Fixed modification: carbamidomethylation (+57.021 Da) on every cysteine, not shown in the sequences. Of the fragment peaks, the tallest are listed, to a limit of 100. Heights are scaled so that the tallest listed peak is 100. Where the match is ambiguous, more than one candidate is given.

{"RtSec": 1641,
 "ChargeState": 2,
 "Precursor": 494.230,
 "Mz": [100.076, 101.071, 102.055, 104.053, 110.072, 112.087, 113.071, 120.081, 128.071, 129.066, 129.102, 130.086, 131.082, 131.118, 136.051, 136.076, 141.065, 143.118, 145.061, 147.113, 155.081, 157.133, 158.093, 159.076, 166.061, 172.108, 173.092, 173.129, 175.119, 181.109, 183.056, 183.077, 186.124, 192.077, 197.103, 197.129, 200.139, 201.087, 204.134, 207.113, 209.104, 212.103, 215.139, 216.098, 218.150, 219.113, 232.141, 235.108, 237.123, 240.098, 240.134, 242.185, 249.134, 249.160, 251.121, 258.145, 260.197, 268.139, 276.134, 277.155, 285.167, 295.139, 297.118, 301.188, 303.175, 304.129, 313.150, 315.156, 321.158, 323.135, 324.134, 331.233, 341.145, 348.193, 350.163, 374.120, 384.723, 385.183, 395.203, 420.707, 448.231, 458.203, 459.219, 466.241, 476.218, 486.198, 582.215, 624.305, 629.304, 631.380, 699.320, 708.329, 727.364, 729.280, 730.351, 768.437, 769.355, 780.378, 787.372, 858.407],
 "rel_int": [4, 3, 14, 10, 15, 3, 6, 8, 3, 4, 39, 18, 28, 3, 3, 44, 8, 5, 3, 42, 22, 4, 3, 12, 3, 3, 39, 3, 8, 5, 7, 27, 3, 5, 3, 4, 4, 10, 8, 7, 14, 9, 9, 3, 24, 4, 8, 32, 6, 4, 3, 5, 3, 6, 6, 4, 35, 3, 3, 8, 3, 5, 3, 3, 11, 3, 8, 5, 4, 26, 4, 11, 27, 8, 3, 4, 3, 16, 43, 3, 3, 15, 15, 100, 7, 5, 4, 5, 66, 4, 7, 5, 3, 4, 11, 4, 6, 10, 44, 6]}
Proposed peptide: EAGTYAGRY
ID confidence: almost certain
PTMs: none
Matched intensity: 50%
Cleavages seen: 6 of 8
Order not shown by the fragments: G7-Y9
Peak assignments:
101.07,internal-AG-28
102.06,a(1)
112.09,Imm-R-17
129.07,internal-AG
131.08,internal-GT-28
136.08,Imm-Y
141.07,internal-GT-18
159.08,internal-GT
173.09,a(2)
183.08,b(2)-18
201.09,b(2)
207.11,internal-YA-28
235.11,internal-YA
240.10,b(3)-18
285.17,internal-AGR
315.16,y(5)^2
321.16,y(2)-17
341.15,b(4)-18
385.18,y(7)-18^2
395.20,y(3)
420.71,y(8)-18^2
448.23,y(4)-18
466.24,y(4)
629.30,y(5)
730.35,y(6)
769.36,y(7)-18
787.37,y(7)
858.41,y(8)

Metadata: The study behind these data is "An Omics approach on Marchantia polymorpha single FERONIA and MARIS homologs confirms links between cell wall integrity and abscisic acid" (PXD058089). The sample originates from Marchantia polymorpha. Sample conditions: run type: fraction series; material: thallus with rhizoids; pooled conditions: Tak-1, Tak-2, Mpfer-1, Mpmri-1; extract: strong cation exchange fractionation; fraction: SCX fraction 7. The protease here was trypsin. MS/MS on Q Exactive Plus, fragmentation by HCD.